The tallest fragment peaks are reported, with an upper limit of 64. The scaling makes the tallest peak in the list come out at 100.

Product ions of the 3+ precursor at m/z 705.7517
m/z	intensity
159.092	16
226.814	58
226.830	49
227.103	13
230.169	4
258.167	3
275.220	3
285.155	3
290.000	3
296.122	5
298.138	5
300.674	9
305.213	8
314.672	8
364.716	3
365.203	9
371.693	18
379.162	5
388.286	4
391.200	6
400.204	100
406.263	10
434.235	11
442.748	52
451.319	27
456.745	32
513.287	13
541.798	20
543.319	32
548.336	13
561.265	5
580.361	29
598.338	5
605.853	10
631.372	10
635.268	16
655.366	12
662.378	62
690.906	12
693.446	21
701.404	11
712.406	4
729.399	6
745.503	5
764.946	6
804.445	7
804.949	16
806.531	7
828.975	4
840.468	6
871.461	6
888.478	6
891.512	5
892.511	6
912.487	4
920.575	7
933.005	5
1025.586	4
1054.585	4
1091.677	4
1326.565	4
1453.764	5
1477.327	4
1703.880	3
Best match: (+304.21)-EGHNGLIGLNLLEK(+304.21), confident, 99%
Modified residues: a TMTpro tag on the N-terminus and a TMTpro tag on K14 | Formula: C82[13C]14H161N21[15N]4O27 | Precursor error: -0.6 ppm | Share of listed intensity explained: 38% | Cleavages seen: 11 of 13 | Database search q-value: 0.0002 | Protein match: Putative 2-nitropropane dioxygenase (Bd1705, Q6MMD1)
Peak annotations:
b5^2+: 400.204
b6^2+: 456.745
y2: 580.361
y1: 451.319
y3: 693.446
b8^2+: 541.798
b4^2+: 371.693
b7^2+: 513.287
b10^2+: 655.366
a1: 406.263
tag ion: 305.213
b3^2+: 314.672
y4: 806.531
y5: 920.575
b5-18^2+: 391.200
b9^2+: 598.338
b6: 912.487
internal NGL: 285.155

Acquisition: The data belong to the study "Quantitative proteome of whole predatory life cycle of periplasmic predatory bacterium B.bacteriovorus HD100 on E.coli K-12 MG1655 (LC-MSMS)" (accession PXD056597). Material from Bdellovibrio bacteriovorus HD100 was analysed. Conditions of this sample: strain: HD100 and K-12 MG1655; material: cell pellet; genotype: wild type; medium: Ca/HEPES buffer. Proteins were proteolysed with trypsin. Instrument: Orbitrap Fusion Lumos.